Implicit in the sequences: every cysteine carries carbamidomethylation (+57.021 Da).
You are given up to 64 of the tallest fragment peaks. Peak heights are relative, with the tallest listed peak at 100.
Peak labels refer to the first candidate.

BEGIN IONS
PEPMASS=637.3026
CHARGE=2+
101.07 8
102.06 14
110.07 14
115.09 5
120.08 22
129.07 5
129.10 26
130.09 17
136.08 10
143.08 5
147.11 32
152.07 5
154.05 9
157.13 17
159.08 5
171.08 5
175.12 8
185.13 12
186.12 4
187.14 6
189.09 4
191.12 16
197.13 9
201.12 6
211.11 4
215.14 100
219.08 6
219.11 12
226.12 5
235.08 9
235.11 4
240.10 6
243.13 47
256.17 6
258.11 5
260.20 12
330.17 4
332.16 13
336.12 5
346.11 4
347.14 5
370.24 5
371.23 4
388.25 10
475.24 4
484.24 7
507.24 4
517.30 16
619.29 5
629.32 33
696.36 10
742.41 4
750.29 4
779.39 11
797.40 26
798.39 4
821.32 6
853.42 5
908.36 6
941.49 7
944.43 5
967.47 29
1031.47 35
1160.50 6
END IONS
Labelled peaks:
mz,ion
215.14,a2
243.13,b2
1031.47,y8
147.11,y1
129.10,y1-H2O
130.09,y1-NH3
517.30,y4
102.06,E immonium
260.20,y2
136.08,Y immonium
388.25,y3
101.07,Q immonium
1160.50,y9
370.24,y3-H2O
944.43,y7
507.24,y8-H2O++
330.17,b3
371.23,y3-NH3
Candidate: LESM[Dioxidation]TYEQLK
Assignment confidence: good
Monoisotopic mass: 1272.5908 Da; Share of listed intensity explained: 47%; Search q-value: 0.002; Order not shown by the fragments: M4-Y6

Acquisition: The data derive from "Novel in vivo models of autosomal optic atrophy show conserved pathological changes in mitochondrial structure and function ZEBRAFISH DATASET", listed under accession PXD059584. Sample: Danio rerio. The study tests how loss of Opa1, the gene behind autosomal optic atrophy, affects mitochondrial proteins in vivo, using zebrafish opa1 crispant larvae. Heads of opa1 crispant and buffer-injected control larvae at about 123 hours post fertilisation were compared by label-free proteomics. Conditions of this sample: material: larval heads. The proteins were cleaved with trypsin. Recorded on Q Exactive. Fragment m/z values are singly charged equivalents where a charge could be assigned, and as recorded otherwise.